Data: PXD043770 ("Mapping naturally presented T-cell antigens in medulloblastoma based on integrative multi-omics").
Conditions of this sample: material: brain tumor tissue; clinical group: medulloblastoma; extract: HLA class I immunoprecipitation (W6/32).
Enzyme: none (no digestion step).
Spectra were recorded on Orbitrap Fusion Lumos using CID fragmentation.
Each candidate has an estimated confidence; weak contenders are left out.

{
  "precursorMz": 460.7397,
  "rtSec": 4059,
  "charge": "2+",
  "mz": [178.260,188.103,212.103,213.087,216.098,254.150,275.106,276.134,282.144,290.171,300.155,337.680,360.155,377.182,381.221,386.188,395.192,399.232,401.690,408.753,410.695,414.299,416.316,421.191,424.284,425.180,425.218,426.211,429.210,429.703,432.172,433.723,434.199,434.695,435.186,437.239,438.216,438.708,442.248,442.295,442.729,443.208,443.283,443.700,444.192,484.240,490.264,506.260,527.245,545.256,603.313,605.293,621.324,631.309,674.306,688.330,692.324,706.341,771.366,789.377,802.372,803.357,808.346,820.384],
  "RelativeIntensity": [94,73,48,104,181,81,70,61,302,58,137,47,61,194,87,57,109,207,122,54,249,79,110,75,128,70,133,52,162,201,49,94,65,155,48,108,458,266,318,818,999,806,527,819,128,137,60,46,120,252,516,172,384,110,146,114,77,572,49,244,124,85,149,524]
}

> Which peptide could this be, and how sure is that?
EVAPSFGTL (0.99)

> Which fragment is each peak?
[(603.31, "y6-H2O"), (621.32, "y6"), (282.14, "b3-H2O"), (789.38, "b8"), (484.24, "b5"), (300.16, "b3"), (688.33, "b7"), (631.31, "b6"), (437.24, "y4"), (290.17, "y3"), (771.37, "b8-H2O"), (506.26, "y5-H2O")]

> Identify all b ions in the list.
b3, b5, b6, b7 and b8.